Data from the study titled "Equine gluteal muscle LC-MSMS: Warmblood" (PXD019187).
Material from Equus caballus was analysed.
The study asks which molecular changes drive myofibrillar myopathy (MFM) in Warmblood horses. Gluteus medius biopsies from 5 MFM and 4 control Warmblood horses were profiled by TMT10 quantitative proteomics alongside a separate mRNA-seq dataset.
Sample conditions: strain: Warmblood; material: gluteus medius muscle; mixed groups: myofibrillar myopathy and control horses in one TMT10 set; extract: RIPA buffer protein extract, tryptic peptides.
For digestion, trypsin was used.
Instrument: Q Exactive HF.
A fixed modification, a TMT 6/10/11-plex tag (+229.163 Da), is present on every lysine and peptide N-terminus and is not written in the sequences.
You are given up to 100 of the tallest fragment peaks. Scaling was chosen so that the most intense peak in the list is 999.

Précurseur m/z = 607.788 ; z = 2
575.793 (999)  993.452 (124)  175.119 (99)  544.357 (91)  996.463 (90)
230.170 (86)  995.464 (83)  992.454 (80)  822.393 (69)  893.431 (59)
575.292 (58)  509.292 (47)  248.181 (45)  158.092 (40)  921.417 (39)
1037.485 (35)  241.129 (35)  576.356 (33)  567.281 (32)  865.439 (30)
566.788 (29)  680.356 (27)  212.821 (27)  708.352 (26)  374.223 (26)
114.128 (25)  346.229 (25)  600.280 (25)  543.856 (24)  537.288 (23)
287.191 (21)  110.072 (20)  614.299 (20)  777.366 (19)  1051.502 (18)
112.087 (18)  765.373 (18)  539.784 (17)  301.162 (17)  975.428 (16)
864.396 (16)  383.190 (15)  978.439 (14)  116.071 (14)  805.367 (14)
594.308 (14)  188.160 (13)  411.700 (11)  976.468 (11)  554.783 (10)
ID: GSYGNGGAM(+15.99)R - 99%
Molecular formula: C46[13C]4H80N15[15N]O17S | Share of listed intensity explained: 62% | Bond coverage: 9 of 9 | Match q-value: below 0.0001 | From protein: ADP-ribosylhydrolase ARH3 (ADPRS, F7AG92) | Taxon: Equus caballus | Neutral mass: 1213.561 Da | Order not fixed by the main ion series: none
Peak assignments:
- 575.79: precursor-CH4SO++
- 175.12: y1
- 230.17: cleaved tag
- 822.39: b7
- 893.43: b8
- 509.29: a3
- 158.09: y1-NH3
- 865.44: a8
- 680.36: a5
- 708.35: b5
- 374.22: b2
- 346.23: a2
- 537.29: b3
- 287.19: b1
- 614.30: y7-CH4SO
- 777.37: y8-CH4SO
- 112.09: R-NH3 immonium
- 765.37: b6
- 864.40: y9-CH4SO
- 805.37: b7-NH3
- 594.31: b4
- 976.47: b9-CH4SO